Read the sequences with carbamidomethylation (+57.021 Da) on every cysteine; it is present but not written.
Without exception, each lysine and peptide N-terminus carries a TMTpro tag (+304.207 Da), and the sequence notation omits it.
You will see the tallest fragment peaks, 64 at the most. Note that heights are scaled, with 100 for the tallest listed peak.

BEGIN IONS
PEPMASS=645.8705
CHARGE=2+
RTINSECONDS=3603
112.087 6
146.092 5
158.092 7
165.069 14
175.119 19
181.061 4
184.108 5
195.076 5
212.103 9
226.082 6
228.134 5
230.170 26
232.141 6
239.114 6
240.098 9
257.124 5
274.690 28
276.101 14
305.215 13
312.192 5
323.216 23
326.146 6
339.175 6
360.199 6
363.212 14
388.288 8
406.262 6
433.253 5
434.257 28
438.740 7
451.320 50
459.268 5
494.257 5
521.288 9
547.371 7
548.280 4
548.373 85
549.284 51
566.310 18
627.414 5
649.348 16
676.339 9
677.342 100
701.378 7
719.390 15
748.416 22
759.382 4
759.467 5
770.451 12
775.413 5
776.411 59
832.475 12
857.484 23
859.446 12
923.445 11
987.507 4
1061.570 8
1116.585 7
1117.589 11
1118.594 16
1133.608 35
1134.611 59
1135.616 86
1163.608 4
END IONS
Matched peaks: 175.119 y1; 232.141 y2; 360.199 y3; 459.268 y4; 770.451 y7; 857.484 y8; 434.257 b1; 521.288 b2; 719.390 b4; 832.475 b5; 158.092 y1-NH3; 701.378 b4-H2O; 406.262 a1; 112.087 Imm-R-NH3; 305.215 tag ion
Proposed peptide: ESPTIVQGR
Confidence in the match: good, 90%
Close rivals: n/a
Formula: C49[13C]7H96N14[15N]2O18; Precursor mass error: +0.0 ppm; Taxon: Homo sapiens; Measured neutral mass: 1289.726 Da; Order not shown by the fragments: P3-T4
Likely also present: EDQVM[+15.9949]QQNPPK/3 at m/z 646.68, with 451.320 y1; 548.373 y2; 549.284 b2; 677.342 b3; 759.467 y4; 776.411 b4; 923.445 b5

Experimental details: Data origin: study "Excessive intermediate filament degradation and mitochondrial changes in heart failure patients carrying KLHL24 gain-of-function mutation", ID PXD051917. The sample analysed here came from Homo sapiens. Proteins were proteolysed with trypsin. Which instrument and fragmentation? Orbitrap Exploris 480 and HCD.